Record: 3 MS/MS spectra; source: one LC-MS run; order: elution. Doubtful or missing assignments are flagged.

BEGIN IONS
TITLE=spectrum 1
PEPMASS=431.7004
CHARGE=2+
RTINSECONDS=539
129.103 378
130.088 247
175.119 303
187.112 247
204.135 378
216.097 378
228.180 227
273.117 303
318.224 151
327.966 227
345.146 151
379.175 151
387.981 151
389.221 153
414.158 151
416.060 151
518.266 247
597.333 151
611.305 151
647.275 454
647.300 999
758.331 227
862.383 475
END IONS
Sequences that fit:
1) SQEEVDR (likely, 80%)
Explained peaks: [(175.12, "y1"), (216.10, "b2"), (273.12, "y2-NH3"), (345.15, "b3"), (379.18, "y6-H2O^2+"), (389.22, "y3"), (518.27, "y4"), (647.30, "y5"), (758.33, "y6-NH3")]

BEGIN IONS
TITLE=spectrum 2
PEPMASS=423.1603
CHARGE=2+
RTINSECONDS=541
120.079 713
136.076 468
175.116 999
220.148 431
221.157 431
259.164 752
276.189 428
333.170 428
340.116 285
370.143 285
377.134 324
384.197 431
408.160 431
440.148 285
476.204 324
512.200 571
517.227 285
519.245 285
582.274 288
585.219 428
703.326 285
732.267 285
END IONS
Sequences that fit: no peptide assigned

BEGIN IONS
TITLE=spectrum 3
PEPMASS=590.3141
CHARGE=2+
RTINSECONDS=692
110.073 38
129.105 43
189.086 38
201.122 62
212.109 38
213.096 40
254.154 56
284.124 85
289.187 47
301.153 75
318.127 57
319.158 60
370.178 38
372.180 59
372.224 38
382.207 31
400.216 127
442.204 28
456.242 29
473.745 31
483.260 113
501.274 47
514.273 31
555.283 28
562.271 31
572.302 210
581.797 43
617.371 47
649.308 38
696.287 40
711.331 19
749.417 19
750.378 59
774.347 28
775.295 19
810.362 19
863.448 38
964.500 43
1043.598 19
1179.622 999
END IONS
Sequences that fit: no peptide assigned

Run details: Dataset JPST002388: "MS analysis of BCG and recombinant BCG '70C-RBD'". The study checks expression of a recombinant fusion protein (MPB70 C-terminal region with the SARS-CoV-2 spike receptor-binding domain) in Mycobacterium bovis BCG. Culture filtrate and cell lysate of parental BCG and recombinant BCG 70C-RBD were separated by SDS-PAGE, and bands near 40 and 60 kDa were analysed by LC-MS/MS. Sample conditions: organism: Mycobacterium bovis BCG; medium: Sauton medium; extract: SDS-PAGE gel band, in-gel trypsin digest. The sample was digested using trypsin. Instrument | TripleTOF 5600.